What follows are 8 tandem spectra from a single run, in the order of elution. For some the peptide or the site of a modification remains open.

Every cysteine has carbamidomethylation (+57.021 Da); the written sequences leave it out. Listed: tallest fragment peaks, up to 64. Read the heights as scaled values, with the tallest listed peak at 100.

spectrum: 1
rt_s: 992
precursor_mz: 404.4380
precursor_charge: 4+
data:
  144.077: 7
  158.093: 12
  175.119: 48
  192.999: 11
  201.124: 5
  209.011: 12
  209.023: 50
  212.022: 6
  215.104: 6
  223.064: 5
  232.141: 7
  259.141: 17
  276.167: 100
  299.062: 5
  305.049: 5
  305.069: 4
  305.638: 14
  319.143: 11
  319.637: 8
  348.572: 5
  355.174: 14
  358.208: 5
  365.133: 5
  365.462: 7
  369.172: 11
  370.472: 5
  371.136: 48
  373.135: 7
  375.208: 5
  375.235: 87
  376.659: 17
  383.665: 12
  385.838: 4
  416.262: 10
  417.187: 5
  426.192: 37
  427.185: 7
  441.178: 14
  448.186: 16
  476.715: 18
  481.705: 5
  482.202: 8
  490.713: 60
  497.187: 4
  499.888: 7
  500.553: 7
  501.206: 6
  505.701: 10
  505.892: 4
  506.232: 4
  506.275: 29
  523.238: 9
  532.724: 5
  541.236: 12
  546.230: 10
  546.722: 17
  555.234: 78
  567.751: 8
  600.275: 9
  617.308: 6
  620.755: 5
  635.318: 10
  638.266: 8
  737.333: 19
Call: VDNRDHNEEMVTR (confidence 99%)
Chemical formula: C63H103N23O25S; Explained intensity: 60%; Protein match: Secretogranin-1 (Chgb, P16014); Precursor neutral mass: 1613.723 Da; Cleavage: one end was not made by the enzyme
Marked peaks: 158.093 [y1-NH3+]; 175.119 [y1+]; 201.124 [internal-VT]; 215.104 [b2+]; 259.141 [y2-NH3+]; 276.167 [y2+]; 358.208 [y3-NH3+]; 369.172 [b6++]; 373.135 [internal-NEE]; 375.235 [y3+]; 417.187 [b7-H2O++]; 426.192 [b7++]; 481.705 [b8-H2O++]; 482.202 [b8-NH3++]; 490.713 [b8++]; 501.206 [internal-DNRD]; 505.892 [y12+++]; 506.275 [y4+]; 523.238 [internal-NRDH]; 546.230 [b9-H2O++]; 546.722 [b9-NH3++]; 555.234 [b9++]; 600.275 [b5+]; 617.308 [y5-H2O+]; 620.755 [b10++]; 635.318 [y5+]; 737.333 [b6+]

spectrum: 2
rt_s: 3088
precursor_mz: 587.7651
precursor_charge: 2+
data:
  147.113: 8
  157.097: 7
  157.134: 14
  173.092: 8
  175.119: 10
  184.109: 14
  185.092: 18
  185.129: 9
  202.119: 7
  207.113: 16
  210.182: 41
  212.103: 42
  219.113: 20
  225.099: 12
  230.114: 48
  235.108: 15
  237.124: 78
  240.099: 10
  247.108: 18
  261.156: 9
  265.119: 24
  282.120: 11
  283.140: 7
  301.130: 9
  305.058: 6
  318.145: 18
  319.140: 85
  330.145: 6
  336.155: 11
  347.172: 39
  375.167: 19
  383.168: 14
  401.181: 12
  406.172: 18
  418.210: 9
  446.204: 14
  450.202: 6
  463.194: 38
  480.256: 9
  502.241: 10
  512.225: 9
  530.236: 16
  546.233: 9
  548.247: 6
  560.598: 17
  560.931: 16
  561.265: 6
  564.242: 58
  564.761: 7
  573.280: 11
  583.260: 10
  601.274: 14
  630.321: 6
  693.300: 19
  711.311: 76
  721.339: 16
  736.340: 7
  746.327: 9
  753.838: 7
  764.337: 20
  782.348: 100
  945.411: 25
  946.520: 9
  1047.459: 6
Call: GATYAFTGSHY (confidence 99%)
Chemical formula: C54H71N13O17; Explained intensity: 67%; Protein match: Hemopexin (Hpx, Q91X72); Precursor neutral mass: 1173.516 Da; Cleavage: one end was not made by the enzyme
Marked peaks: 173.092 [internal-AT]; 202.119 [a3+]; 207.113 [internal-YA-CO]; 212.103 [b3-H2O+]; 219.113 [internal-AF]; 225.099 [internal-SH]; 230.114 [b3+]; 235.108 [internal-YA]; 237.124 [internal-TY-CO]; 247.108 [internal-TY-H2O]; 265.119 [internal-TY]; 282.120 [internal-GSH]; 301.130 [y2-H2O+]; 318.145 [internal-ATY-H2O]; 319.140 [y2+]; 336.155 [internal-ATY]; 375.167 [b4-H2O+]; 383.168 [internal-TGSH]; 406.172 [y3+]; 446.204 [b5-H2O+]; 463.194 [y4+]; 546.233 [y5-H2O+]; 564.242 [y5+]; 693.300 [y6-H2O+]; 711.311 [y6+]; 764.337 [y7-H2O+]; 782.348 [y7+]; 945.411 [y8+]

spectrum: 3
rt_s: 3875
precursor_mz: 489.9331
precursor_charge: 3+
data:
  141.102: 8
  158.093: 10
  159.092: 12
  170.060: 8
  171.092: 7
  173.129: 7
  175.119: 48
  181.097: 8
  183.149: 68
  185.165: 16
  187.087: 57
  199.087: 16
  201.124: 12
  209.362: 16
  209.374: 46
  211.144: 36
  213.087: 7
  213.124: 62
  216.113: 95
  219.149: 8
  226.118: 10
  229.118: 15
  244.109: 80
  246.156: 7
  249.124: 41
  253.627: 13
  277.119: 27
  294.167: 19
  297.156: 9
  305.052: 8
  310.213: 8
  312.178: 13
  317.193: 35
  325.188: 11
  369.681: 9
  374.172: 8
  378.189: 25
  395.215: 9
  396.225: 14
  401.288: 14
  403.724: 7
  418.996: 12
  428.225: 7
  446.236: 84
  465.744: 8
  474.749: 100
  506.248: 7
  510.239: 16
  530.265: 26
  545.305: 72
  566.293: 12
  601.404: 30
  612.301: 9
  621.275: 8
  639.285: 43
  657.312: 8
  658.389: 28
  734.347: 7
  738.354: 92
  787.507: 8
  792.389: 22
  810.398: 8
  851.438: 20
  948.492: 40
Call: APQVSTPT(fo)LVEAAR (confidence 40%); else APQVS(fo)TPTLVEAAR (confidence 35%); else APQVST(fo)PTLVEAAR (confidence 10%)
Protein match: Albumin (Alb, P07724); Precursor neutral mass: 1466.777 Da
Marked peaks, assuming the first: 141.102 [a2+]; 158.093 [y1-NH3+]; 175.119 [y1+]; 246.156 [y2+]; 297.156 [b3+]; 317.193 [y3+]; 325.188 [internal-PQV]; 396.225 [b4+]; 428.225 [y4-H2O+]; 446.236 [y4+]; 545.305 [y5+]; 566.293 [b6-H2O+]; 658.389 [y6+]; 792.389 [b8-H2O+]; 810.398 [b8+]

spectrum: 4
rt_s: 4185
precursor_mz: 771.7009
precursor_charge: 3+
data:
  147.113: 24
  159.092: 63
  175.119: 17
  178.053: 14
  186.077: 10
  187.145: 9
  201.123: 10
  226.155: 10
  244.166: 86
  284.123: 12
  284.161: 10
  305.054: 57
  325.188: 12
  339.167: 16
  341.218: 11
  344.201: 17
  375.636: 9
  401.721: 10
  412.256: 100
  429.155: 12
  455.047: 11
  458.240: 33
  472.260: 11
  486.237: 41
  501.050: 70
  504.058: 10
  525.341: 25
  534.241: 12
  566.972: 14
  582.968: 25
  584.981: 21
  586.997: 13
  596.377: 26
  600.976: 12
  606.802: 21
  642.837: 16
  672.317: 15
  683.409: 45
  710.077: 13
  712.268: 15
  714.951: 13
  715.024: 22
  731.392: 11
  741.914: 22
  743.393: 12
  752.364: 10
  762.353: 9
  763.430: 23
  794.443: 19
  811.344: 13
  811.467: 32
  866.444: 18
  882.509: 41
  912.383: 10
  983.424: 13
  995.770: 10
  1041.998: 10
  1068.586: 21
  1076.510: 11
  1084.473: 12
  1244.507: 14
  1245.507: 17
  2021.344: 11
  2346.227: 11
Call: GM(ox)SHPGEVTATCWAQSALPAPK with an M+1 precursor (confidence 90%); else GMSH(ox)PGEVTATCWAQSALPAPK with an M+1 precursor (confidence 5%)
Chemical formula: C99H154N28O32S2; Explained intensity: 47%; Protein match: Transmembrane protein 132A (Tmem132a, Q922P8); Precursor neutral mass: 2312.081 Da (M+1 peak)
Marked peaks, assuming the first: 147.113 [y1+]; 159.092 [immonium W]; 201.123 [internal-VT]; 226.155 [y2-H2O+]; 244.166 [y2+]; 284.123 [internal-PGE]; 412.256 [y4+]; 429.155 [b4+]; 525.341 [y5+]; 596.377 [y6+]; 683.409 [y7+]; 712.268 [b7+]; 752.364 [y21+++]; 794.443 [y8-NH3+]; 811.344 [b8+]; 811.467 [y8+]; 882.509 [y9+]; 912.383 [b9+]; 983.424 [b10+]; 1068.586 [y10+]; 1084.473 [b11+]; 1244.507 [b12+]; 1245.507 [b12+ isotope]

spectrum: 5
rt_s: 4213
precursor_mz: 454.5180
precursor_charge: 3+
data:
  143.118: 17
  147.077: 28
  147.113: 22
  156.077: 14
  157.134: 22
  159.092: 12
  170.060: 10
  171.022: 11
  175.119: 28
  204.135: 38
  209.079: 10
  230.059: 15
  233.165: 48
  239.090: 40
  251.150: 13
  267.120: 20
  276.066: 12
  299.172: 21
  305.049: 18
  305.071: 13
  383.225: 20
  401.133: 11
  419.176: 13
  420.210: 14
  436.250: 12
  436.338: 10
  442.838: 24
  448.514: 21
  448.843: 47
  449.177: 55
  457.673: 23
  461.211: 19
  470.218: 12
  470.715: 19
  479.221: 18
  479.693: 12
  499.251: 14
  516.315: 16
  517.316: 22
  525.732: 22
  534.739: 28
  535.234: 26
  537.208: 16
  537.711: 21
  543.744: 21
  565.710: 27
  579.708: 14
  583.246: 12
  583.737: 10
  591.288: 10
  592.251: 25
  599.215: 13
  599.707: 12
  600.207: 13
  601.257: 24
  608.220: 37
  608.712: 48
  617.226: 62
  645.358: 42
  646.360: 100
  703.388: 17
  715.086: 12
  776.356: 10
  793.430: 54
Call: CDEWSIISEGK + a calcium ion in place of two protons (+37.947 Da) (site open) (confidence 90%)
Precursor neutral mass: 1360.532 Da
Marked peaks: 147.113 [y1+]; 159.092 [immonium W]; 204.135 [y2+]; 276.066 [b2+]; 448.514 [precursor-H2O+++]; 448.843 [precursor-NH3+++]; 449.177 [precursor-NH3+++ isotope]; 470.218 [y8-H2O++]; 479.221 [y8++]; 534.739 [y9-H2O++]; 535.234 [y9-NH3++]; 543.744 [y9++]; 592.251 [y10-H2O++]; 601.257 [y10++]

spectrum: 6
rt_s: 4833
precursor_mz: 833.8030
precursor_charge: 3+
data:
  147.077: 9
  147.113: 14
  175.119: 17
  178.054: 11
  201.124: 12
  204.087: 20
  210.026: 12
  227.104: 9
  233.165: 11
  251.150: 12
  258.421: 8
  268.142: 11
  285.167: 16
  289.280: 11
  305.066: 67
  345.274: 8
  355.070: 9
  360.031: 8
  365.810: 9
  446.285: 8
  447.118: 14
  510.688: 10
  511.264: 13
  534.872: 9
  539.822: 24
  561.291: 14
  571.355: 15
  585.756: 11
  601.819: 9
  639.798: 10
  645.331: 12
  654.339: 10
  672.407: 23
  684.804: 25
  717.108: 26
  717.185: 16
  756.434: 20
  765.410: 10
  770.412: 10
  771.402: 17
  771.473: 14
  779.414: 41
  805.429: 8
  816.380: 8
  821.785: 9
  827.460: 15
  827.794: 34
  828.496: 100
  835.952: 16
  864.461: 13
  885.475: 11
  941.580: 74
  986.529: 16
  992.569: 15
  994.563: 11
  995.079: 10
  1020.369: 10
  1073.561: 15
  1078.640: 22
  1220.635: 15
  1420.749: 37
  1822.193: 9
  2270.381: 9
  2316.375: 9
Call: QRPEPQQVGTVSLHLGVTPSVLR with an M+1 precursor (confidence 99%)
Chemical formula: C109H184N34O33; Explained intensity: 54%; Protein match: Tripeptidyl-peptidase 1 (Tpp1, O89023); Precursor neutral mass: 2498.387 Da (M+1 peak)
Marked peaks: 175.119 [y1+]; 201.124 [internal-TV]; 227.104 [internal-PE]; 251.150 [internal-LH]; 268.142 [b2-NH3+]; 285.167 [b2+]; 511.264 [b4+]; 539.822 [y10++]; 561.291 [b10++]; 571.355 [y5+]; 601.819 [b11-H2O++]; 645.331 [b12-H2O++]; 654.339 [b12++]; 672.407 [y6+]; 770.412 [b14-H2O++]; 771.473 [y7+]; 779.414 [b14++]; 827.460 [precursor-H2O+++]; 827.794 [precursor-NH3+++]; 828.496 [y8+]; 835.952 [b15++]; 864.461 [b16++]; 941.580 [y9+]; 994.563 [y19++]; 1078.640 [y10+]; 1220.635 [b11+]; 1420.749 [b13+]

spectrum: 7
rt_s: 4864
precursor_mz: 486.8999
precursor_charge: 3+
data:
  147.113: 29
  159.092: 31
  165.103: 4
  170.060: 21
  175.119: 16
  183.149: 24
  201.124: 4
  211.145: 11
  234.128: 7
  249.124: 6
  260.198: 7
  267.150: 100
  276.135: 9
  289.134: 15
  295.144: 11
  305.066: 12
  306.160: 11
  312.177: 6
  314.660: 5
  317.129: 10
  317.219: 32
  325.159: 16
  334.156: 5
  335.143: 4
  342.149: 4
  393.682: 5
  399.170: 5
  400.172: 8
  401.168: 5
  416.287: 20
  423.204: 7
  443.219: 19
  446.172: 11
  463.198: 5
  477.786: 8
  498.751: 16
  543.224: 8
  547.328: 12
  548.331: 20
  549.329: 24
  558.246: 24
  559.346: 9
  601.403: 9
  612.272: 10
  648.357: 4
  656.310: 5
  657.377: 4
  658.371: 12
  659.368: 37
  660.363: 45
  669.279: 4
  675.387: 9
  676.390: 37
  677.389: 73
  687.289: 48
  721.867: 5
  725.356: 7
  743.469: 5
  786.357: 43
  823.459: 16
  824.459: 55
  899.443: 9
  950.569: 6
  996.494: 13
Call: WFEPIVEDMHR (confidence 99%)
Chemical formula: C67H95N17O18S; Explained intensity: 24%; Protein match: Apolipoprotein E (Apoe, P08226); Precursor neutral mass: 1457.678 Da; Cleavage: one end was not made by the enzyme
Marked peaks: 159.092 [immonium W]; 175.119 [y1+]; 306.160 [a2+]; 312.177 [y2+]; 334.156 [b2+]; 335.143 [y5-H2O++]; 393.682 [y6++]; 443.219 [y3+]; 463.198 [b3+]; 498.751 [y8++]; 558.246 [y4+]; 669.279 [y5-H2O+]; 687.289 [y5+]; 786.357 [y6+]; 899.443 [y7+]; 996.494 [y8+]

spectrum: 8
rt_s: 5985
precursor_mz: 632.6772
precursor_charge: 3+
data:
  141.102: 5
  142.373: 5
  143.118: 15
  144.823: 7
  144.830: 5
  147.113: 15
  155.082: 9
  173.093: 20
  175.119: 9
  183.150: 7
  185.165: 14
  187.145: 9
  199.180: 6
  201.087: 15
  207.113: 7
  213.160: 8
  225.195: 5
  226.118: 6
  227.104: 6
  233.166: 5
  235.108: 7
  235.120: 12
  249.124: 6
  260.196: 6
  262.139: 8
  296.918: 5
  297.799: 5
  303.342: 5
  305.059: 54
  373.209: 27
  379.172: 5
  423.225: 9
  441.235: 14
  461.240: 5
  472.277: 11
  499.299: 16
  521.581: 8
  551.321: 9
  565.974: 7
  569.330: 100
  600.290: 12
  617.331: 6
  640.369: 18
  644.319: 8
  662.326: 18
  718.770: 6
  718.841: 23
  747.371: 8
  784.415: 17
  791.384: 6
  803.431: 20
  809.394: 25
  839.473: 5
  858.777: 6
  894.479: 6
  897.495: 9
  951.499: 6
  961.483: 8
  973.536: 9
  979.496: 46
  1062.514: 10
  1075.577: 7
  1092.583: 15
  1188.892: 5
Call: HPVNVDFLGIYAPPIDK with an M+1 precursor (confidence 99%)
Chemical formula: C90H135N21O24; Explained intensity: 44%; Protein match: Inter-alpha-trypsin inhibitor heavy chain H2 (Itih2, Q61703); Precursor neutral mass: 1895.010 Da (M+1 peak)
Marked peaks: 147.113 [y1+]; 207.113 [internal-YA-CO]; 235.108 [internal-YA]; 235.120 [b2+]; 262.139 [y2+]; 423.225 [internal-PPID]; 472.277 [y4+]; 551.321 [y5-H2O+]; 569.330 [y5+]; 640.369 [y6+]; 644.319 [b6-H2O+]; 662.326 [b6+]; 791.384 [b7-H2O+]; 803.431 [y7+]; 809.394 [b7+]; 961.483 [b9-H2O+]; 973.536 [y9+]; 979.496 [b9+]; 1092.583 [b10+]

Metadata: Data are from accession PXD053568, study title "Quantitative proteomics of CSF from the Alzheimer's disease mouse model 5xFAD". The sample originates from Mus musculus. Recorded for this sample: material: cerebrospinal fluid. The peptides result from digestion with trypsin. These are HCD spectra acquired on Q Exactive HF.